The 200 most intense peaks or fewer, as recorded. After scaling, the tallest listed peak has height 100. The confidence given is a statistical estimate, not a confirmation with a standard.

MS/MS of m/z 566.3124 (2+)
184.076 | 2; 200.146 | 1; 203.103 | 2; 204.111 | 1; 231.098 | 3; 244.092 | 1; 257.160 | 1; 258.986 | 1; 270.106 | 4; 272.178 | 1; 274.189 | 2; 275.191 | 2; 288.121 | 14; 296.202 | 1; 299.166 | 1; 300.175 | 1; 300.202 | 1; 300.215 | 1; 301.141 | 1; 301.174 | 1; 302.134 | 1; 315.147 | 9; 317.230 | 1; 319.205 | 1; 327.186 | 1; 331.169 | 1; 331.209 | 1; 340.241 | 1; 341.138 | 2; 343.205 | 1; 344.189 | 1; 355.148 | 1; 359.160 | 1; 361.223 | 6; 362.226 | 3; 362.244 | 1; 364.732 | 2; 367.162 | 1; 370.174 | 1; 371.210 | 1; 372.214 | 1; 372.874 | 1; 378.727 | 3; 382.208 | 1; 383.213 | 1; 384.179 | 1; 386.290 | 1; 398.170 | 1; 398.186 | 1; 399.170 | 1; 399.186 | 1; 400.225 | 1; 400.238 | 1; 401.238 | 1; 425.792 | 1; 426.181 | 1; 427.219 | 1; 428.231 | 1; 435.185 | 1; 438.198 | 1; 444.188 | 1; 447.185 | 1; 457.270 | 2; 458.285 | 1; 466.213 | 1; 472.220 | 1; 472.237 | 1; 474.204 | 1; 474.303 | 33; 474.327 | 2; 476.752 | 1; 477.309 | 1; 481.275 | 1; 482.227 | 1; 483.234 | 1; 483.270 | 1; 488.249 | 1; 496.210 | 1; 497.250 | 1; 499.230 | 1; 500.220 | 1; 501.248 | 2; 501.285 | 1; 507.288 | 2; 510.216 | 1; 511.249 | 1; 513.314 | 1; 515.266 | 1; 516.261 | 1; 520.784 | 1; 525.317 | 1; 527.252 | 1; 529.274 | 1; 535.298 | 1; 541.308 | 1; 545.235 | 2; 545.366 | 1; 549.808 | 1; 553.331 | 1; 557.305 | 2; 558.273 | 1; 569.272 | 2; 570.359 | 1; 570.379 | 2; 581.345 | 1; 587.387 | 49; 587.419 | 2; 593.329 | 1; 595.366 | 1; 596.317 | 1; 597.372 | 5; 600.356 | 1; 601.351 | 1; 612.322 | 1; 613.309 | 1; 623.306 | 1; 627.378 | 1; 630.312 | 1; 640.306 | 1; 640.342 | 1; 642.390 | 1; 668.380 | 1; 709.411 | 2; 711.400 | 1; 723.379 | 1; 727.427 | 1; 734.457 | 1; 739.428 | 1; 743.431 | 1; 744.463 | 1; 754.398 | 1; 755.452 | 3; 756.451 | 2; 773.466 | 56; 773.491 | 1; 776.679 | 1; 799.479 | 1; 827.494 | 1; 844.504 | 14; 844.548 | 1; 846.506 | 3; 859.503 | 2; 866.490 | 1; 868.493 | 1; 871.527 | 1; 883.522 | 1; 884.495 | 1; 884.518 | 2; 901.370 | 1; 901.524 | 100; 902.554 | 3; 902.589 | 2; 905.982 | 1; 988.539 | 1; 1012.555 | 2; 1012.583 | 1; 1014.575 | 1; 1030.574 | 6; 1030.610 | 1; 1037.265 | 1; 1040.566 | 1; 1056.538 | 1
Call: TEGAWILSVR
Chance of being right: 0.99
Elemental formula: C51H82N14O15
Bonds covered: 8 of 9
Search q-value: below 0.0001
Source protein: Plasminogen (plg, A0A8C9ZS97)
Fragment ions: a2 203.103 | b2 231.098 | y2-NH3 257.160 | b3-H2O 270.106 | y2 274.189 | b3 288.121 | internal-GAW 315.147 | y3-H2O 343.205 | y3-NH3 344.189 | b4 359.160 | y3 361.223 | internal-AWI 371.210 | internal-AWI M+1 372.214 | y6-NH3²⁺ 378.727 | internal-GAWI 428.231 | internal-EGAW 444.188 | y4 474.303 | b5 545.235 | precursor-H2O²⁺ 557.305 | y5-NH3 570.359 | y5 587.387 | b6-H2O 640.306 | y6-H2O 755.452 | y6-H2O M+1 756.451 | y6 773.466 | y7 844.504 | y8-H2O 883.522 | y8-NH3 884.495 | y8 901.524 | y9-H2O 1012.555 | y9 1030.574

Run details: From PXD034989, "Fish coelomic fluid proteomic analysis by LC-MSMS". Protease for the digest: trypsin. The instrument in this experiment was timsTOF Pro.